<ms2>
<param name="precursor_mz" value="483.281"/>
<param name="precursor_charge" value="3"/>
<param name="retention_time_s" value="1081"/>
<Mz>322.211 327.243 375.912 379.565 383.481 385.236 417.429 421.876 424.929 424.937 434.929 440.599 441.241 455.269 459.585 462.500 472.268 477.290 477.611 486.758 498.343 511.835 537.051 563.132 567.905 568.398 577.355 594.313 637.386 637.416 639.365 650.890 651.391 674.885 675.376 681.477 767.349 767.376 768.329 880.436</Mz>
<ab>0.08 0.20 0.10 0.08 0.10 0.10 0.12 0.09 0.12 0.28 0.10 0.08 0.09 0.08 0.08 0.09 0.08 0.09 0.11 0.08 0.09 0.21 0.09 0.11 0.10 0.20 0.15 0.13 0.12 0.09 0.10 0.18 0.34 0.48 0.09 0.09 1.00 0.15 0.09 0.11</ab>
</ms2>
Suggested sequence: VARKLLGQRMFE, probability 99%
Modifications: none
Chemical formula: C64H110N20O16S
Monoisotopic mass: 1446.8129 Da
Intensity explained: 43%
Cleavages seen: 7 of 11
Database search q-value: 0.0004
Protein match: Proline dehydrogenase 1, mitochondrial (Prodh, Q9WU79)
Taxon: Mus musculus
Order taken from the database: R3-L5, G7-R9
Explained peaks:
- parent-NH3+++, 477.611
- b9++, 511.835
- b5+, 568.398
- b10++, 577.355
- y10++, 639.365
- b11++, 650.890
- y11++, 674.885
- b6+, 681.477
- y6+, 767.349
- y7+, 880.436

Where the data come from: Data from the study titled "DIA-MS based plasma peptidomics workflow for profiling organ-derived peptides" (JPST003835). Source organism: Mus musculus. Experimental condition: material: liver; extract: endogenous peptide extract. These peptides were analyzed without prior protease digestion. The instrument was timsTOF HT.